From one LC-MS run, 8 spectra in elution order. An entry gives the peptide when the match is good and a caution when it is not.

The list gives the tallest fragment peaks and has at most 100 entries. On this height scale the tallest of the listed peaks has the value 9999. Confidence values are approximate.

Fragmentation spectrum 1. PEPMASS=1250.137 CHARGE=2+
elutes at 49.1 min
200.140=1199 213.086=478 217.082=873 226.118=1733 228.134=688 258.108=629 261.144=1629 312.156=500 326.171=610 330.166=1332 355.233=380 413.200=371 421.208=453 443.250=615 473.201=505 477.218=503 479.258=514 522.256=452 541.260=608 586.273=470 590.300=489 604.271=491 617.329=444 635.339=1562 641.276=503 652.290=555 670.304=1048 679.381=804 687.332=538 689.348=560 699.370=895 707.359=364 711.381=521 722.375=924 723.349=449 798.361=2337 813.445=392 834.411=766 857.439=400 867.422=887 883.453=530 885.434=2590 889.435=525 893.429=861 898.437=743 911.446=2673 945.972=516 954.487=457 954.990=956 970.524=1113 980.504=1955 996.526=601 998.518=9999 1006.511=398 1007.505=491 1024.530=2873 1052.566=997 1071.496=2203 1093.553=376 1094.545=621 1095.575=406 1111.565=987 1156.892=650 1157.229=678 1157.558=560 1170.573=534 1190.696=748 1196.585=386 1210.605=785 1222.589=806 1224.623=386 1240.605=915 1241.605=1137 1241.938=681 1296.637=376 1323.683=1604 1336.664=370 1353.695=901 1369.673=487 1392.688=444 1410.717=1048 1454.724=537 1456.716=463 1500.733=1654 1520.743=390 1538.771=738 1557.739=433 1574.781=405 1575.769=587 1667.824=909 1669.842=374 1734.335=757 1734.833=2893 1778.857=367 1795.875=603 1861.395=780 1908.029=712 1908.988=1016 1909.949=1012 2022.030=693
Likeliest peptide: KYETLSYLPDLSEEQLLSEIE
Match probability: 90%
Alternatives: none
Protein: Ribulose bisphosphate carboxylase small subunit, chloroplastic (LOC107771723, Q84QE5); Termini: one end was not made by the enzyme
Interpreted peaks: 998.52 -> b_8 | 885.43 -> b_7 | 980.50 -> b_8-H2O | 261.14 -> y_2 | 1323.68 -> b_11 | 635.34 -> b_5 | 330.17 -> LSE internal | 1241.61 -> precursor-NH3++ | 970.52 -> a_8 | 1410.72 -> b_12 | 1909.95 -> b_16 | 722.38 -> b_6 | 867.42 -> b_7-H2O | 1210.61 -> b_10 | 443.25 -> LLSE internal | 326.17 -> LPD internal | 477.22 -> y_4 | 312.16 -> LSE-H2O internal | 590.30 -> y_5 | 421.21 -> b_3 | 522.26 -> b_4 | 617.33 -> b_5-H2O | 1095.58 -> b_9 | 857.44 -> a_7 | 355.23 -> QLL internal | 413.20 -> PDLS internal | 1778.86 -> b_15-H2O

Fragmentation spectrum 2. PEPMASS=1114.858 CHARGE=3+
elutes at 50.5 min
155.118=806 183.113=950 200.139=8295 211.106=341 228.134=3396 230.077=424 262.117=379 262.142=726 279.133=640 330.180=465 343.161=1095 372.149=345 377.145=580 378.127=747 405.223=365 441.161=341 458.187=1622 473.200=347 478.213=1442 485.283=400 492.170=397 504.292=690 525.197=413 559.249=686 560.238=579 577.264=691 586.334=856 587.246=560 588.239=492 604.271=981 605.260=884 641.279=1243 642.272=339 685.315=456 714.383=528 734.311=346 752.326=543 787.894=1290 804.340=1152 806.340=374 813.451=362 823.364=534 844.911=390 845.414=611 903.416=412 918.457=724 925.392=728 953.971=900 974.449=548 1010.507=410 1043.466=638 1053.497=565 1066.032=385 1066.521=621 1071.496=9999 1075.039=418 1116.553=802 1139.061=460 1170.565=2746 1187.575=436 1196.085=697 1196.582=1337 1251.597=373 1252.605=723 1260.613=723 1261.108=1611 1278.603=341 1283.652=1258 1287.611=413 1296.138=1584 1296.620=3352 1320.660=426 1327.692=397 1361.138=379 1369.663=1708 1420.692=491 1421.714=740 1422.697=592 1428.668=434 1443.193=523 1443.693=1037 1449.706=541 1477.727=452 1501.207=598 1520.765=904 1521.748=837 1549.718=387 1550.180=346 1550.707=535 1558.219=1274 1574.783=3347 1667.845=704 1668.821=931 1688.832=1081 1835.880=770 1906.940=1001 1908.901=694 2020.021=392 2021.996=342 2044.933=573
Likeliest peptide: NIDN(deam)FFAENEQLAFNPGHIVPGLYYSEDK
Match probability: 99%
Alternatives: none
Interpreted peaks: 1071.50 -> y_9 | 200.14 -> a_2 | 228.13 -> b_2 | 1574.78 -> y_14 | 1170.57 -> y_10 | 1369.66 -> y_24++ | 458.19 -> b_4 | 1261.11 -> b_23-H2O++ | 1296.14 -> y_23++ | 478.21 -> y_4 | 1196.58 -> y_21++ 13C | 787.89 -> y_14++ | 1558.22 -> y_27++ | 1283.65 -> y_11 | 641.28 -> y_5 | 804.34 -> y_6 | 343.16 -> b_3 | 1688.83 -> y_15 | 1443.69 -> y_25++ 13C | 1906.94 -> y_17 | 953.97 -> y_17++ | 605.26 -> b_5 | 1835.88 -> y_16 | 378.13 -> DN(deam)F internal | 262.14 -> y_2 | 918.46 -> y_16++ | 1260.61 -> y_22++ | 1196.09 -> y_21++ | 577.26 -> y_10-NH3++ | 504.29 -> PGHIV internal | 845.41 -> y_15++ 13C | 1053.50 -> y_9-H2O | 587.25 -> b_5-H2O | 974.45 -> y_8 | 752.33 -> b_6 | 823.36 -> b_7 | 1443.19 -> y_25++ | 588.24 -> b_5-NH3 | 1420.69 -> y_12 | 1139.06 -> y_20++ | 1477.73 -> y_13 | 1187.58 -> y_21-NH3++ | 525.20 -> DN(deam)FF internal | 1287.61 -> y_23-NH3++ | 1010.51 -> y_18++ | 2020.02 -> y_18 | 844.91 -> y_15++ | 1549.72 -> y_27-NH3++ | 1066.03 -> y_19-NH3++ | 1361.14 -> y_24-NH3++ | 262.12 -> FN internal | 806.34 -> b_7-NH3 | 1251.60 -> y_22-H2O++ | 405.22 -> PGHI internal | 734.31 -> b_6-H2O | 372.15 -> NEQ internal | 441.16 -> b_4-NH3 | 211.11 -> b_2-NH3

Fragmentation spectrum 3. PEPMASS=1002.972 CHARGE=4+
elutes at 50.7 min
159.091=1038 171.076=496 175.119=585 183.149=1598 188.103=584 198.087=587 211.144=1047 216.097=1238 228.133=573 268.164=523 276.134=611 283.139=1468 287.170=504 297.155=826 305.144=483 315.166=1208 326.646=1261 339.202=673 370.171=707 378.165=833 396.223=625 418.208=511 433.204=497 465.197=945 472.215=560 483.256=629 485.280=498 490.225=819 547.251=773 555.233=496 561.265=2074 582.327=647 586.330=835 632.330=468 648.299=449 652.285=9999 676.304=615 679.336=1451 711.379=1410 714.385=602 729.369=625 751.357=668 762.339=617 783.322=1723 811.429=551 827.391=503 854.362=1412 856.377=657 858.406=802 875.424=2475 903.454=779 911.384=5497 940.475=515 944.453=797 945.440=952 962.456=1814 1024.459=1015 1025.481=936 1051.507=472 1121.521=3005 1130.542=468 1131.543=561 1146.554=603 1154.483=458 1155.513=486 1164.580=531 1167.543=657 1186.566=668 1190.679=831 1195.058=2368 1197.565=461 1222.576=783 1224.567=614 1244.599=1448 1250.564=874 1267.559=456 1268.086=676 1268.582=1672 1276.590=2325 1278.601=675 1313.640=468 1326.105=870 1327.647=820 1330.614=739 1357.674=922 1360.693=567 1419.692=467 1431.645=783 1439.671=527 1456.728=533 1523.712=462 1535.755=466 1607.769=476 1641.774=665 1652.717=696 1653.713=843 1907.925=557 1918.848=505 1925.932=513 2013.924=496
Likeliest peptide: AAFQETNISPANLVYPLFIHEGEEDTPIGAMPGC(cam)YR picked at isotope +1
Match probability: 90%
Alternatives: none
Interpreted peaks: 652.29 -> y_5 | 911.38 -> y_8 | 1121.52 -> y_10 | 875.42 -> b_8 | 1195.06 -> y_21++ | 1276.59 -> y_22++ | 561.27 -> y_10++ | 962.46 -> b_9 | 783.32 -> y_6 | 183.15 -> PL-CO internal | 283.14 -> PAN internal | 1244.60 -> b_12 | 854.36 -> y_7 | 326.65 -> y_5++ | 216.10 -> TN internal | 315.17 -> NIS internal | 211.14 -> PL internal | 1024.46 -> y_9 | 1357.67 -> b_13 | 1326.11 -> y_23++ | 1653.71 -> y_15 13C | 297.16 -> NIS-H2O internal | 1327.65 -> b_24-NH3++ | 858.41 -> b_8-NH3 | 944.45 -> b_9-H2O | 1222.58 -> y_11 | 547.25 -> b_5 | 370.17 -> SPAN internal | 1652.72 -> y_15 | 339.20 -> PIGA internal | 396.22 -> PANL internal | 762.34 -> b_7 | 276.13 -> FQ internal | 198.09 -> TN-H2O internal | 175.12 -> y_1 | 188.10 -> TN-CO internal | 228.13 -> NI internal | 1131.54 -> b_11 13C | 1456.73 -> b_14 | 1439.67 -> y_25++ | 268.16 -> PIG internal | 418.21 -> b_4 | 555.23 -> y_4 | 1130.54 -> b_11 | 1523.71 -> y_27++ | 1197.57 -> y_32+++ | 648.30 -> b_6

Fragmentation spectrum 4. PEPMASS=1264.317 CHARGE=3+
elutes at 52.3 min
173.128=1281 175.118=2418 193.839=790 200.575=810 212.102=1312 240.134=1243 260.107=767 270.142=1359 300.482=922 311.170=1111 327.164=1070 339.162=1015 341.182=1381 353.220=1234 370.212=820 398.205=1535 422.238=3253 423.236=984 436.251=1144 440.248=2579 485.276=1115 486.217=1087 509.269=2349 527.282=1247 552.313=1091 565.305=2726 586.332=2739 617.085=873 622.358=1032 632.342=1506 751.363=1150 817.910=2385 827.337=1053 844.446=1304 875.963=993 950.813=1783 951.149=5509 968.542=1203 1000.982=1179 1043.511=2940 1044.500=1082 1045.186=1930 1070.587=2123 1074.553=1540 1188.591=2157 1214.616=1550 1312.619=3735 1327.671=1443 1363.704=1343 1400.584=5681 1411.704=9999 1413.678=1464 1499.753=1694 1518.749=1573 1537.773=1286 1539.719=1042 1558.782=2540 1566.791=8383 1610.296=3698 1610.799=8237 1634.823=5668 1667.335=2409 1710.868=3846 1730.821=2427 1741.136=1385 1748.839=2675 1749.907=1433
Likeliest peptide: VASISLSPNVPGQIFMGLMVNPPKPGDISYDQYVR picked at isotope +1
Match probability: 90%
Alternatives: none
Interpreted peaks: 1411.70 -> y_25++ | 1566.79 -> y_28++ | 1610.80 -> y_29++ 13C | 1634.82 -> y_14 | 1312.62 -> y_11 | 1610.30 -> y_29++ | 1043.51 -> y_8 | 565.31 -> y_4 | 1748.84 -> y_15 | 440.25 -> b_5-H2O | 1730.82 -> y_15-H2O | 175.12 -> y_1 | 817.91 -> y_14++ | 398.21 -> SPNV internal | 1537.77 -> y_13 | 240.13 -> b_3-H2O | 353.22 -> b_4-H2O | 968.54 -> b_10 | 311.17 -> PNV internal

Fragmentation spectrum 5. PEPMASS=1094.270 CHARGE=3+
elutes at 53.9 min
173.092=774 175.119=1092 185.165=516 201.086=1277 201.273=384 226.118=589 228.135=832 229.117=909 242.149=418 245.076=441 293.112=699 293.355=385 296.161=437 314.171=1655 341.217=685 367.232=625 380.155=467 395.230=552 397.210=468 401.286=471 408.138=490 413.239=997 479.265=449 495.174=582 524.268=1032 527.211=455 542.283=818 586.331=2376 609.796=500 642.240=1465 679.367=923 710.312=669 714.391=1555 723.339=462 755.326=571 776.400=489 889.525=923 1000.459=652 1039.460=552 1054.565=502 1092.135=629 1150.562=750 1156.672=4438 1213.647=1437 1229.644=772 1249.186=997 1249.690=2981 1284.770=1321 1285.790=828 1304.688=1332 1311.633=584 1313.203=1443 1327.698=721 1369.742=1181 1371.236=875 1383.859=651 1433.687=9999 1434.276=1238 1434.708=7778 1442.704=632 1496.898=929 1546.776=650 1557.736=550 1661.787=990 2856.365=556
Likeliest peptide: EALVELQADESEGADILLVKPGLPYLDIIR picked at isotope +1
Match probability: 90%
Alternatives: none
Interpreted peaks: 1156.67 -> y_10 | 1249.69 -> y_23++ 13C | 314.17 -> b_3 | 1313.20 -> y_24++ | 1213.65 -> y_22++ | 1304.69 -> y_24-NH3++ | 1284.77 -> y_11 | 201.09 -> b_2 | 1434.28 -> y_26++ | 1369.74 -> y_25++ | 175.12 -> y_1 | 524.27 -> b_5-H2O | 413.24 -> b_4 | 1249.19 -> y_23++ | 1496.90 -> y_13 | 889.53 -> y_7 | 542.28 -> b_5 | 173.09 -> a_2 | 395.23 -> b_4-H2O | 401.29 -> y_3 | 296.16 -> b_3-H2O

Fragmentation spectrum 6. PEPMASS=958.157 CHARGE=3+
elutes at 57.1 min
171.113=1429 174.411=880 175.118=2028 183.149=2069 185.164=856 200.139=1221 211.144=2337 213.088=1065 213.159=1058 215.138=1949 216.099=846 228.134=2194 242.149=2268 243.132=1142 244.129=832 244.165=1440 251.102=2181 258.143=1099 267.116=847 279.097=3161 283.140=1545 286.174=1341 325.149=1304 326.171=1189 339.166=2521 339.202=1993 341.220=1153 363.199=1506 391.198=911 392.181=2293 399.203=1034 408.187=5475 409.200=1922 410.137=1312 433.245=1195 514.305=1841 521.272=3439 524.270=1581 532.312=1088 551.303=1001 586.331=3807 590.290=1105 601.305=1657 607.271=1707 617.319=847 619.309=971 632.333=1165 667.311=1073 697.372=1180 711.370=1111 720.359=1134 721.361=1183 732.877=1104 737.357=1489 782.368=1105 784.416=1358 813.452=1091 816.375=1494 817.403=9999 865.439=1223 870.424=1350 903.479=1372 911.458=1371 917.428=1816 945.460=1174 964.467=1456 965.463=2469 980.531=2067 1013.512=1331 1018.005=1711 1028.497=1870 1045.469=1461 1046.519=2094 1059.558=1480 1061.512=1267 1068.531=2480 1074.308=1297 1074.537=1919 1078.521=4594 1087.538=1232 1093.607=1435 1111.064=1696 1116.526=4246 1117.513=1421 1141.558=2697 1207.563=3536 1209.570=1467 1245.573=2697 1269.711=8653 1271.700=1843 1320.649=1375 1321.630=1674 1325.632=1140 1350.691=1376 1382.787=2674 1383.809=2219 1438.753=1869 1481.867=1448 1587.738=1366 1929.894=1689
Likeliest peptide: MYDYVVKELP(ox)ALLLENFPELDTSR picked at isotope +1
Match probability: 85%
Alternatives: M(ox)YDYVVKELPALLLENFPELDTSR picked at isotope +1 (confidence 10%)
Interpreted peaks for the first candidate: 817.40 -> y_7 | 1078.52 -> y_9 | 1207.56 -> y_10 | 1141.56 -> b_9 | 965.46 -> y_8 13C | 175.12 -> y_1 | 409.20 -> y_7++ | 1438.75 -> b_12 | 363.20 -> y_3 | 964.47 -> y_8 | 1320.65 -> y_11 | 410.14 -> b_3 | 721.36 -> y_6 13C | 1325.63 -> b_11 | 720.36 -> y_6 | 267.12 -> a_2

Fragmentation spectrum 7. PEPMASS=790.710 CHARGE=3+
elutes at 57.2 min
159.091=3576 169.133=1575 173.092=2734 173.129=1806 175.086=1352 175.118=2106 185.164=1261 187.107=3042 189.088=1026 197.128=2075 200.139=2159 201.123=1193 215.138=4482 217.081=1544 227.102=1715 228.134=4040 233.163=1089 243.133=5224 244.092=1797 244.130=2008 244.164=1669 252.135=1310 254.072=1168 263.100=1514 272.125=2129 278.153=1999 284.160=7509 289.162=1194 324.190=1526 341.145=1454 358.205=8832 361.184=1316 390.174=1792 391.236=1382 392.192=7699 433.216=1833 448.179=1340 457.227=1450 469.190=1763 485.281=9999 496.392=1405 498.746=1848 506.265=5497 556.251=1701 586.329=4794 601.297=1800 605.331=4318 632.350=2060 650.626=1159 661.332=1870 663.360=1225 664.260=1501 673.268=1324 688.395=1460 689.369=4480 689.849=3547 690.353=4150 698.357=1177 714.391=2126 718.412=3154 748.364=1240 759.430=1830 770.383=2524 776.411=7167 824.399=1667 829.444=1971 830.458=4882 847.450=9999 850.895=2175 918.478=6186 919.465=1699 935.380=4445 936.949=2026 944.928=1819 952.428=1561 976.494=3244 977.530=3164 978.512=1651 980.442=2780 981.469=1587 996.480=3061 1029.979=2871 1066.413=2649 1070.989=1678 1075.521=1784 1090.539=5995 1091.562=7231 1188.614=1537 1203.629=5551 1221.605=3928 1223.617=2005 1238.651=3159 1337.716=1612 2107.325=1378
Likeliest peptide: DGVSEGQFDMVLNEELVDLMK picked at isotope +2
Match probability: 99%
Alternatives: none
Interpreted peaks: 847.45 -> y_7 | 1090.54 -> y_9 | 1203.63 -> y_10 | 506.27 -> y_4 | 935.38 -> b_9 | 605.33 -> y_5 | 976.49 -> y_8 | 718.41 -> y_6 | 996.48 -> y_17-H2O++ | 1066.41 -> b_10 | 272.13 -> b_3 | 244.13 -> a_3 | 278.15 -> y_2 | 829.44 -> y_7-H2O | 341.15 -> b_4-H2O | 457.23 -> ELVD internal | 391.24 -> y_3 | 448.18 -> GQFD internal | 673.27 -> b_7

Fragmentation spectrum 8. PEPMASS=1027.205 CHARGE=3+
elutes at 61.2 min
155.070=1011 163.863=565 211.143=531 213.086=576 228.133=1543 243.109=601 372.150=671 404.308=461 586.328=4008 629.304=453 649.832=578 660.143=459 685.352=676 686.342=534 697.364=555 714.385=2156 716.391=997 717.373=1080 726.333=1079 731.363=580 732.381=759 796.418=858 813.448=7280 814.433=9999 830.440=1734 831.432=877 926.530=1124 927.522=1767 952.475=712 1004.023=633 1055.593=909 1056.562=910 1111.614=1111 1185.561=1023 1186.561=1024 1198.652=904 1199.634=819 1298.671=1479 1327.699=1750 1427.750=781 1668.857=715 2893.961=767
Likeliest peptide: VQGAVFDLPEEIAADLLNQELPPGN(deam)TISK
Match probability: 70%
Alternatives: VQGAVFDLPEEIAADLLNQELPPGNTISK picked at isotope +1 (confidence 20%)
Interpreted peaks for the first candidate: 814.43 -> y_8 | 927.52 -> y_9 | 830.44 -> b_8 | 228.13 -> b_2 | 1298.67 -> b_12 | 717.37 -> y_7 | 1186.56 -> b_11 13C | 1185.56 -> b_11 | 1056.56 -> y_10 | 796.42 -> y_8-H2O | 1668.86 -> b_16 | 372.15 -> NQE internal | 1004.02 -> y_19-NH3++ | 243.11 -> NQ internal | 649.83 -> y_12++ | 697.36 -> y_13-H2O++ | 211.14 -> LP internal

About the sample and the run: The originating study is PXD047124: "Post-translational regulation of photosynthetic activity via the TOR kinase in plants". The sample originates from Nicotiana benthamiana. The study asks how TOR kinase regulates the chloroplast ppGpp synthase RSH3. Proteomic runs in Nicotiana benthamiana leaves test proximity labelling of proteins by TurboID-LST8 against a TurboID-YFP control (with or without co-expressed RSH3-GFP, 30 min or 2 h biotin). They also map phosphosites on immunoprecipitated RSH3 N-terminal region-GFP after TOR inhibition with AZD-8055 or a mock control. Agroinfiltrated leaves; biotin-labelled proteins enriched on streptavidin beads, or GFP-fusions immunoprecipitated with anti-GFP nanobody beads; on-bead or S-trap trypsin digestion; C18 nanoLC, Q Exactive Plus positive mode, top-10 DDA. Sample details: material: leaf; treatment: AZD-8055 (TOR inhibitor); dose: 10 µM. The proteins underwent trypsin digestion. Tandem mass spectra were obtained by HCD.